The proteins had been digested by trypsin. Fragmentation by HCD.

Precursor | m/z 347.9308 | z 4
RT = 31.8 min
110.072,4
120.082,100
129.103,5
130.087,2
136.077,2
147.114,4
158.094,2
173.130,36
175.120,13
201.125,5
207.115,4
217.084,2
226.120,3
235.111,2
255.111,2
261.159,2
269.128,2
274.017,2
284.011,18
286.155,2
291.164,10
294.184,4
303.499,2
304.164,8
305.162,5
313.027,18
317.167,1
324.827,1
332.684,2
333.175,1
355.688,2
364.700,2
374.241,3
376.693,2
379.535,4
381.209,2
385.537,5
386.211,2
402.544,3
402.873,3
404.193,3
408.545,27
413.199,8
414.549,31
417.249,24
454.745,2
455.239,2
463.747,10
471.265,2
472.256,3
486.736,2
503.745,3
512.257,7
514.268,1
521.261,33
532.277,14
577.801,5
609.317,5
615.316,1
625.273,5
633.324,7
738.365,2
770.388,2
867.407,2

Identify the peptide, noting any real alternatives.
FSIDRHTDLER (99%)

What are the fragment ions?
110.072: immonium H | 120.082: immonium F | 158.094: y1-NH3 | 173.130: SI-CO internal | 175.120: y1 | 201.125: SI internal | 207.115: a2 | 217.084: TD internal | 235.111: b2 | 286.155: y2-H2O | 304.164: y2 | 317.167: y5 2+ | 324.827: b8 3+ | 376.693: y6-H2O 2+ | 385.537: y9 3+ | 414.549: y10 3+ | 417.249: y3 | 454.745: y7-H2O 2+ | 455.239: y7-NH3 2+ | 463.747: y7 2+ | 472.256: SIDR internal | 486.736: b8 2+ | 512.257: y8-H2O 2+ | 514.268: y4-H2O | 521.261: y8 2+ | 532.277: y4 | 577.801: y9 2+ | 615.316: y5-H2O | 633.324: y5 | 770.388: y6